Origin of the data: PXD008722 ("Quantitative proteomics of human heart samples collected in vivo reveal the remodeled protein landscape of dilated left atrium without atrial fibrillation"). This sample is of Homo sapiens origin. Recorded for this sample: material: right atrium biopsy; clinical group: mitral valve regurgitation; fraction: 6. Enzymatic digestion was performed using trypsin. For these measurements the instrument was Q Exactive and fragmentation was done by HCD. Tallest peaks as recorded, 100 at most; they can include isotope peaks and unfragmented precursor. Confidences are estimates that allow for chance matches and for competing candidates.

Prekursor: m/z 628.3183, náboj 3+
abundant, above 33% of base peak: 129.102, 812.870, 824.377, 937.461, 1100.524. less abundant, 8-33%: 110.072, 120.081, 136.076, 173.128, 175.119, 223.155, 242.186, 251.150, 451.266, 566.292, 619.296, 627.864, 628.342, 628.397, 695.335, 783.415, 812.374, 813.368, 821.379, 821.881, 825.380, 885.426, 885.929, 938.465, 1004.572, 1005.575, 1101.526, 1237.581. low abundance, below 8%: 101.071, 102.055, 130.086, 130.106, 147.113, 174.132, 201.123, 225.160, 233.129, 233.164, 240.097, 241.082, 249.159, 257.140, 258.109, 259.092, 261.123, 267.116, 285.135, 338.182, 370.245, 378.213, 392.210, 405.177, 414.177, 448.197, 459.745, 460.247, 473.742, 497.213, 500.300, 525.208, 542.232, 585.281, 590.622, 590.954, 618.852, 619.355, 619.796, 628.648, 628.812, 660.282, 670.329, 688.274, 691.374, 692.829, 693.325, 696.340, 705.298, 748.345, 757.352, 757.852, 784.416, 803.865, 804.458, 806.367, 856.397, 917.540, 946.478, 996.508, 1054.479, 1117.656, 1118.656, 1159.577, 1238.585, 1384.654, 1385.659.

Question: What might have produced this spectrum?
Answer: LKQEFHYIEEDLYR
Certainty: high, 99%

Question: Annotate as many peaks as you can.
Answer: 101.07 is Imm-Q, 102.06 is Imm-E, 110.07 is Imm-H, 120.08 is Imm-F, 136.08 is Imm-Y, 175.12 is y1+, 225.16 is b2-NH3+, 240.10 is QE-H2O internal, 241.08 is EE-H2O internal, 242.19 is b2+, 257.14 is FH-CO internal, 258.11 is QE internal, 259.09 is EE internal, 285.14 is FH internal, 338.18 is y2+, 370.25 is b3+, 392.21 is b6++, 405.18 is QEF internal, 414.18 is EFH internal, 448.20 is FHY internal, 451.27 is y3+, 473.74 is b7++, 542.23 is QEFH internal, 566.29 is y4+, 590.62 is y13+++, 590.95 is y13+++ M+1, 619.30 is y9++, 619.80 is y9++ M+1, 692.83 is y10++, 693.33 is y10++ M+1, 695.34 is y5+, 696.34 is y5+ M+1, 748.35 is y11-H2O++, 757.35 is y11++, 757.85 is y11++ M+1, 783.42 is b6+, 784.42 is b6+ M+1, 806.37 is y6-H2O+, 812.37 is y12-H2O++, 812.87 is y12-NH3++, 813.37 is y12-NH3++ M+1, 821.38 is y12++, 821.88 is y12++ M+1, 824.38 is y6+, 825.38 is y6+ M+1, 885.43 is y13++, 885.93 is y13++ M+1, 937.46 is y7+, 938.47 is y7+ M+1, 946.48 is b7+, 1100.52 is y8+, 1101.53 is y8+ M+1, 1237.58 is y9+, 1238.59 is y9+ M+1, 1384.65 is y10+, 1385.66 is y10+ M+1
Looks chimeric with: HLSLLTTLSNR (2+, m/z 627.86): 251.15 is b2+, 691.37 is y6+, 804.46 is y7+, 917.54 is y8+, 1004.57 is y9+, 1117.66 is y10+